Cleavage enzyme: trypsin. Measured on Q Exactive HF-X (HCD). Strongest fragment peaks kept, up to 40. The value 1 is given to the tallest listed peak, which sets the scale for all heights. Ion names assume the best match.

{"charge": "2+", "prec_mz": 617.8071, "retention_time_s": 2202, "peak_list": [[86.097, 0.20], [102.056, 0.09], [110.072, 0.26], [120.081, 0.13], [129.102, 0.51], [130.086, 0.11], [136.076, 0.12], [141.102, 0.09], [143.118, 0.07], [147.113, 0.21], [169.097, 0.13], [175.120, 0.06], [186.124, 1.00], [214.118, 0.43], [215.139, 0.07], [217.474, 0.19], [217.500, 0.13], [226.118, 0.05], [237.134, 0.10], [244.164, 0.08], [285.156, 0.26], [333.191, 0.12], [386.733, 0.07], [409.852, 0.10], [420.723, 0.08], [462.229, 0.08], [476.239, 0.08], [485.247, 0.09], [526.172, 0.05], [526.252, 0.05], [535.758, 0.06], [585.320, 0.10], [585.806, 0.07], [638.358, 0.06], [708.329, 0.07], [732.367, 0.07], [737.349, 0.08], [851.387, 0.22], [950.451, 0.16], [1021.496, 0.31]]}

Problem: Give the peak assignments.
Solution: 147.113 [y1+ +K]; 333.191 [y2+ +W]; 462.229 [y3+ +E]; 737.349 [y6+ +SST]; 851.387 [y7+ +N]; 950.451 [y8+ +V]; 1021.496 [y9+ +A]; 214.118 [b2+ +NV]; 285.156 [b3+ +A]; 129.102 [y1-H2O+]; 130.086 [y1-NH3+]; 186.124 [a2+]; 102.056 [imm E]

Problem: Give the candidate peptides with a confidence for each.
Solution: NVAVNSSTEWK, high

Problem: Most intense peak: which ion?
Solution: m/z 186.124 is assigned as a2+, that is, the first 2 residues (NV), charge 1+, minus CO.

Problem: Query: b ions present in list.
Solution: b2 and b3.